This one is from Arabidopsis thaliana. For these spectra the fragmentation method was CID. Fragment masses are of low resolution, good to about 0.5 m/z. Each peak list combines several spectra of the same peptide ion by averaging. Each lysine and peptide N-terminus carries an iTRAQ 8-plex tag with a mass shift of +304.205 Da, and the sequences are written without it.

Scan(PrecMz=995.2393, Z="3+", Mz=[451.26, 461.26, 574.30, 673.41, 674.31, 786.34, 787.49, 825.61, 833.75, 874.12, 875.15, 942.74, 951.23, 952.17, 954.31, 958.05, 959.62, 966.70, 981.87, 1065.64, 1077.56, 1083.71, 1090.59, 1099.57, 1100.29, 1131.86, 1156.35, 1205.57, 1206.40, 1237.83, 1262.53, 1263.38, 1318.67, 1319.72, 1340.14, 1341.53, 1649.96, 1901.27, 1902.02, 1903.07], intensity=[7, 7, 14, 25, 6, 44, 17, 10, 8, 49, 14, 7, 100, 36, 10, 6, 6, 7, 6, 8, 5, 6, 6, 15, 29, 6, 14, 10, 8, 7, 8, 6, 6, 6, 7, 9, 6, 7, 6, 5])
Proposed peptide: GVLVIPTVPGPPPHLQANVAALESFR (fairly confident, 90%)
Modified residues: only the fixed ones | Molecular formula: C131[13C]7H223N36[15N]O36 | Matched intensity: 72% | Bond coverage: 11 of 25 | Organism: Arabidopsis thaliana
Annotated peaks:
461.26: b2
574.30: b3
673.41: b4
674.31: b4 iso1
786.34: b5
787.49: b5 iso1
825.61: y15++
833.75: b14++
874.12: y16++
951.23: y18++
954.31: b16++
966.70: b7-H2O
1065.64: b8-H2O
1077.56: y10
1083.71: b8
1090.59: y21-H2O++
1099.57: y21++
1131.86: b20++
1156.35: y22++
1205.57: y11
1206.40: y11 iso1
1237.83: b10
1262.53: y24++
1318.67: y12
1649.96: y15